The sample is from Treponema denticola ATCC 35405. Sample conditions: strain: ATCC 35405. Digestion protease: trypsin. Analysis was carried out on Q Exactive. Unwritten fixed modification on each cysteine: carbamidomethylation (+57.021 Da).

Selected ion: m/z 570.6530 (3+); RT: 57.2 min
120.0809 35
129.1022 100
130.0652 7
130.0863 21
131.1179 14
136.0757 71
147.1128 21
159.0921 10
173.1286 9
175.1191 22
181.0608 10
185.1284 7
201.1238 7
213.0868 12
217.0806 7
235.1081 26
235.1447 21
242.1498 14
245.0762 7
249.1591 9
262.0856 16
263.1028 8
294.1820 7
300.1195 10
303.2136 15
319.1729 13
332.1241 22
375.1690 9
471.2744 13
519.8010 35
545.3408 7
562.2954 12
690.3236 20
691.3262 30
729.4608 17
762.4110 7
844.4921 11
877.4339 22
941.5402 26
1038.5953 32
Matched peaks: 175.1191: y(1) +R, 303.2136: y(2) +K, 545.3408: y(4) +LE, 729.4608: y(6) +AL, 844.4921: y(7) +D, 941.5402: y(8) +P, 471.2744: y(8)(2+), 1038.5953: y(9) +P, 519.8010: y(9)(2+), 242.1498: b(2) +IQ
Best hit: IQETSLPPDALLEKR (0.99)
Chemical formula: C75H128N20O25
Theoretical neutral mass: 1708.9359 Da
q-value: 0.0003
Protein's organism: Treponema denticola
Precursor neutral mass: 1708.937 Da
Order not fixed by the main ion series: I1-Q2, E3-L6, A10-L11, L12-E13